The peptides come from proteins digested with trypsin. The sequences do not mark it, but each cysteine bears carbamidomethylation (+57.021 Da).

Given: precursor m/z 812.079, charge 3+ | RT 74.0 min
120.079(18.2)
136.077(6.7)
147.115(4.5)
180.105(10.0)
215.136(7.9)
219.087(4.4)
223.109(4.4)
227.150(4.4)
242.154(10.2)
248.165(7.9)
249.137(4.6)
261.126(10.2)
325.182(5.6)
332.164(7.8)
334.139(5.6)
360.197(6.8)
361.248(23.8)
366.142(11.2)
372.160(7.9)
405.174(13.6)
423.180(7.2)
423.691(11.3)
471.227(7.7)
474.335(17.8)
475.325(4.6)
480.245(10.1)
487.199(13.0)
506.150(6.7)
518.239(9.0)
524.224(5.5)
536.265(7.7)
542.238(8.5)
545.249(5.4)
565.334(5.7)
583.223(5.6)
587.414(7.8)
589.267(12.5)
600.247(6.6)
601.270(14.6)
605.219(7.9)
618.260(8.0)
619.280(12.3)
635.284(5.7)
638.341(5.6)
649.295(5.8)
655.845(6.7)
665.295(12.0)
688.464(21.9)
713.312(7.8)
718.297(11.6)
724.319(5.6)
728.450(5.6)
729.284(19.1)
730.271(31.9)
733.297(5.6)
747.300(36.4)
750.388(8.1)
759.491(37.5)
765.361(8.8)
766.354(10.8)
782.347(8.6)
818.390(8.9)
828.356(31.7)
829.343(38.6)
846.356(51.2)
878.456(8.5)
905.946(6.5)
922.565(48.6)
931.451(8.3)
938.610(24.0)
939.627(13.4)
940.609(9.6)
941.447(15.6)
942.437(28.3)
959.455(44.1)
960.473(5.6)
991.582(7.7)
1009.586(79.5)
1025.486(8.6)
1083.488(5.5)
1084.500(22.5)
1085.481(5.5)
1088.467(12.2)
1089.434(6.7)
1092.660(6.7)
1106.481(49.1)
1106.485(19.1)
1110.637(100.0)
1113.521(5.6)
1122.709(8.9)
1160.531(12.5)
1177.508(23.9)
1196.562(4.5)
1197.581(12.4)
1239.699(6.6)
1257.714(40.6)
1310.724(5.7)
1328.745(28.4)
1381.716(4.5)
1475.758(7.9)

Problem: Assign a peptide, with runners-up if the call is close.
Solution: {"QLM[+15.9949]DNEVLM[+15.9949]AFTSYATIILTK": "99%"}

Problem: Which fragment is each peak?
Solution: {"147.115": "y1", "248.165": "y2", "361.248": "y3", "474.335": "y4", "587.414": "y5", "688.464": "y6", "759.491": "y7", "922.565": "y8", "1009.586": "y9", "1110.637": "y10", "1257.714": "y11", "1328.745": "y12", "1475.758": "y13", "242.154": "b2", "618.260": "b5", "747.300": "b6", "846.356": "b7", "959.455": "b8", "1106.485": "b9", "1177.508": "b10", "991.582": "y9-18", "1239.699": "y11-18", "1310.724": "y12-18", "372.160": "b3-17", "600.247": "b5-18", "729.284": "b6-18", "730.271": "b6-17", "828.356": "b7-18", "829.343": "b7-17", "941.447": "b8-18", "942.437": "b8-17", "1088.467": "b9-18", "261.126": "LM[+15.9949] internal", "332.164": "LM[+15.9949]A internal", "360.197": "VLM[+15.9949] internal", "120.079": "immonium F", "136.077": "immonium Y"}

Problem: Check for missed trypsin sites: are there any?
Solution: The peptide contains none.

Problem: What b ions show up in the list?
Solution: b2, b5, b6, b7, b8, b9 and b10.

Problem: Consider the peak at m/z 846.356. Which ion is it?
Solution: m/z 846.356 represents b7, namely the first 7 residues (QLMDNEV), charge 1+.

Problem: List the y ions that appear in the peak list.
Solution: y1, y2, y3, y4, y5, y6, y7, y8, y9, y10, y11, y12 and y13.